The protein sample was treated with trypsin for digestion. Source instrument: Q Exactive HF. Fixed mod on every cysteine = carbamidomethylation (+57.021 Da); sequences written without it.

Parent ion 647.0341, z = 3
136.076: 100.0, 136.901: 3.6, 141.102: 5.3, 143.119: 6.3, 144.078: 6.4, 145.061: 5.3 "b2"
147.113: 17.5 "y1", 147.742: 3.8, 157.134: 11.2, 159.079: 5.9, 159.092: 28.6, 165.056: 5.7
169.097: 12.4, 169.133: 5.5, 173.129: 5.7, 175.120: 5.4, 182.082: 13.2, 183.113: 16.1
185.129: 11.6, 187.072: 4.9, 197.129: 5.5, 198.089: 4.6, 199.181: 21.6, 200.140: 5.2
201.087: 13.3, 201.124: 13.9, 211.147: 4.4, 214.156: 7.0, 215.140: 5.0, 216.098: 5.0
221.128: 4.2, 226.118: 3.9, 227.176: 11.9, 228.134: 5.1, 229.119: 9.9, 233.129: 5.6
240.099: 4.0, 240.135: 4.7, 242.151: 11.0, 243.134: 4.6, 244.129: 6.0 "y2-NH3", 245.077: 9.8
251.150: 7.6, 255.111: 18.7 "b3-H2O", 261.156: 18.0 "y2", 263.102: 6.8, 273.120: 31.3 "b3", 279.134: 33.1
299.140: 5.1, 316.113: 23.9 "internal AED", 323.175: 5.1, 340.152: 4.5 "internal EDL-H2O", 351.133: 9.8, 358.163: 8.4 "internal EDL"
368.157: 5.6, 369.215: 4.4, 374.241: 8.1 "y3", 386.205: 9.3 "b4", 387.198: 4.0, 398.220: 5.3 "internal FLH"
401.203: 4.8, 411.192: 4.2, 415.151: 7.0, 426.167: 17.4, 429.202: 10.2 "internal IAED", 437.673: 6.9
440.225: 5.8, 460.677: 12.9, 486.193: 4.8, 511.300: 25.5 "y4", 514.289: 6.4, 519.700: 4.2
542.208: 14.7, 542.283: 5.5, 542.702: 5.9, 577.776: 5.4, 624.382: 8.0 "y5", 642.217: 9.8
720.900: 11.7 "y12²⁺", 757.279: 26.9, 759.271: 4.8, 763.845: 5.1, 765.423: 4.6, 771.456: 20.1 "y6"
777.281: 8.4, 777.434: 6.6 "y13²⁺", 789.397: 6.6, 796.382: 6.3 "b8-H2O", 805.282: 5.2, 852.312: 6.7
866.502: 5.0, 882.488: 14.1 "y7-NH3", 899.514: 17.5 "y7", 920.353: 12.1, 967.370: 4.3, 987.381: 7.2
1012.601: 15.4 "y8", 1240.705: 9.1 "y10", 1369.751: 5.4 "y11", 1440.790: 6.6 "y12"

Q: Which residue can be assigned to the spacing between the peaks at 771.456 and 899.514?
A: The residue mass of glutamine (Q) is 128.059, which matches the gap of 128.058.

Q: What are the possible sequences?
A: GSQLIAEDLLQFLHLNK - very strong